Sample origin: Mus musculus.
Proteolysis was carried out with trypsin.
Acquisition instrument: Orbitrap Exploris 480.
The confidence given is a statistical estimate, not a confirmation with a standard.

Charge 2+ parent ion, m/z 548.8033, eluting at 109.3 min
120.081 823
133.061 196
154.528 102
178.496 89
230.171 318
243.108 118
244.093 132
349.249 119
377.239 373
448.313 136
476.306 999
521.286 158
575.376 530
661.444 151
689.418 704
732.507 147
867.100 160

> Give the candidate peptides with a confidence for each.
[TMT6plex]-FVVNFQN [99%]

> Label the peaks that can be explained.
476.306	b2
120.081	imm. F
689.418	b4
575.376	b3
377.239	b1
230.171	intact tag
133.061	y1
448.313	a2
244.093	y2-NH3
243.108	y2-H2O